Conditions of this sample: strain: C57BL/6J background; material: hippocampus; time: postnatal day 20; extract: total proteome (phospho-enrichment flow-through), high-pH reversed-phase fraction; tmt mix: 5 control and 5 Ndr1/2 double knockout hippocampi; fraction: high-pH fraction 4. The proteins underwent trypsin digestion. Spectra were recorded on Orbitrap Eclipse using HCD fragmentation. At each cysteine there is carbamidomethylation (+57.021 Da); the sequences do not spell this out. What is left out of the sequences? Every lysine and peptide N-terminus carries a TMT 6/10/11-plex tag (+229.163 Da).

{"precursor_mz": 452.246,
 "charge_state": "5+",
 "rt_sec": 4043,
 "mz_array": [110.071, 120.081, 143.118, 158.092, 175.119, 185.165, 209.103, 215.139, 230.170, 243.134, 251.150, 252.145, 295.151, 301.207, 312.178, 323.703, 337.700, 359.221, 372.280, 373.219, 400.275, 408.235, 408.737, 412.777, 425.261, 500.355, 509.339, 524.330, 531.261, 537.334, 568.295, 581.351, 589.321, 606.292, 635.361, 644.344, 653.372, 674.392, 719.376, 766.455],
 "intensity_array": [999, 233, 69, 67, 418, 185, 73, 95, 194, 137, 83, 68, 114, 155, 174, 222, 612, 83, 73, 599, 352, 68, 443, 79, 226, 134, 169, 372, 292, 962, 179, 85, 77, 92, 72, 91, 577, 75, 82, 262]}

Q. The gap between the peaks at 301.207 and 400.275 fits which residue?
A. Peak-to-peak difference 99.068; matches valine (V), residue mass 99.068.

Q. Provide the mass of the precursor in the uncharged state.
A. A neutral mass of 2256.194 Da follows from (m/z − 1.00728) × 5.

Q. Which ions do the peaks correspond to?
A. 175.119 = y1 | 312.178 = y2 | 425.261 = y3 | 524.330 = y4 | 653.372 = y5 | 766.455 = y6 | 301.207 = b1 | 400.275 = b2 | 537.334 = b3 | 674.392 = b4 | 337.700 = b4++ | 373.219 = b5++ | 408.737 = b6++ | 568.295 = b9++ | 158.092 = y1-NH3 | 295.151 = y2-NH3 | 408.235 = y3-NH3 | 635.361 = y5-H2O | 372.280 = a2 | 509.339 = a3 | 209.103 = internal HA | 215.139 = internal IE-CO | 243.134 = internal IE | 251.150 = internal LH | 110.071 = Imm-H | 120.081 = Imm-F | 230.170 = whole tag

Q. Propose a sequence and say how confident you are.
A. AVHHAAFGDEGAVIEVLHR (confidence 99%)